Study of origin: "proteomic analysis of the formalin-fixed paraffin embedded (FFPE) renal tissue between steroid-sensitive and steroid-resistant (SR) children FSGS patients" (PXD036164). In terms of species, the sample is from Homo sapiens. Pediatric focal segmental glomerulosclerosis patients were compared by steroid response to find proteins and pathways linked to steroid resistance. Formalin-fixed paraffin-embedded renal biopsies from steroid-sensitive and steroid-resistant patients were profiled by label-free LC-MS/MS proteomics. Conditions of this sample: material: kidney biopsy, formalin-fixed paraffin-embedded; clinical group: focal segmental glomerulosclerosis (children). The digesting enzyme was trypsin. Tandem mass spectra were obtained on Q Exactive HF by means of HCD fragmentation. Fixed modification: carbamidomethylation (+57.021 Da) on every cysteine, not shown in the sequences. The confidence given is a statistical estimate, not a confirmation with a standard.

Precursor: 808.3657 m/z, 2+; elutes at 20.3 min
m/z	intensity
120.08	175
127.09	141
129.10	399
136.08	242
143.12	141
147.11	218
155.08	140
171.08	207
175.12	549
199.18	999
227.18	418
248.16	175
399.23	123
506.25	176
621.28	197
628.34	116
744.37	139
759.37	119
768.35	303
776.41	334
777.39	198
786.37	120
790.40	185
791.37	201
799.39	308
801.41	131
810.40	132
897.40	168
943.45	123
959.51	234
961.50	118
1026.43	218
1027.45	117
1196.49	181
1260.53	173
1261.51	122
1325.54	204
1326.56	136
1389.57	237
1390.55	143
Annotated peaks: y1+ +K at 147.11 | y2+ +T at 248.16 | y4+ +EE at 506.25 | y5+ +D at 621.28 | y6+ +F at 768.35 | y8+ +EE at 1026.43 | b2+ +LI at 227.18 | y1-H2O+ at 129.10 | y11-CH4SO+ at 1325.54 | a2+ at 199.18 | Imm-F at 120.08
Peptide: LIESM(ox)EEFDEETK, 0.99
PTMs: oxidation on M5 | Precursor mass error: +12.2 ppm | Share of listed intensity explained: 40% | Protein: 2-amino-3-carboxymuconate-6-semialdehyde decarboxylase (ACMSD, Q8TDX5) | Protein positions: 304-316 | Residues whose order the peaks leave open: E3-M5